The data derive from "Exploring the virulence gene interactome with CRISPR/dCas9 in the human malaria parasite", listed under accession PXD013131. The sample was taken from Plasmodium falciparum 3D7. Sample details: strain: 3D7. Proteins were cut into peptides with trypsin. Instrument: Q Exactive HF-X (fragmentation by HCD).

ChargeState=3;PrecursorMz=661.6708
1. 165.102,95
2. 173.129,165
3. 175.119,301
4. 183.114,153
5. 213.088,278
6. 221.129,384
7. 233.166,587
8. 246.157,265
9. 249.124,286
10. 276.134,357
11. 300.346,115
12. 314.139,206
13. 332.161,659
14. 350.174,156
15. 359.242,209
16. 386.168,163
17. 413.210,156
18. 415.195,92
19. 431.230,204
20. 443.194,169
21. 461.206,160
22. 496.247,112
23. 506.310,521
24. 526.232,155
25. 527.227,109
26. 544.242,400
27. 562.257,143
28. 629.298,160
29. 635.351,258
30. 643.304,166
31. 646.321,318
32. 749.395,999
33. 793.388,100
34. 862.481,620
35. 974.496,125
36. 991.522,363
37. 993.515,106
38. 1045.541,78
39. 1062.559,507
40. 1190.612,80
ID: FINDGVFQAELNEFLAR
Assignment confidence: 99%
Runners-up: none found
Calculated mass: 1981.9898 Da
Error: +0.4 ppm
Protein match: 40S ribosomal protein S3 (PF3D7_1465900, Q8IKH8)
Protein positions: 11-27
Species: Plasmodium falciparum
Order not fixed by the main ion series: F1-V6
Ions assigned: 175.119 = y1; 233.166 = a2; 246.157 = y2; 276.134 = internal FQ; 359.242 = y3; 386.168 = internal NDGV; 506.310 = y4; 629.298 = b6-NH3; 635.351 = y5; 646.321 = b6; 749.395 = y6; 793.388 = b7; 862.481 = y7; 974.496 = y8-NH3; 991.522 = y8; 1045.541 = y9-NH3; 1062.559 = y9; 1190.612 = y10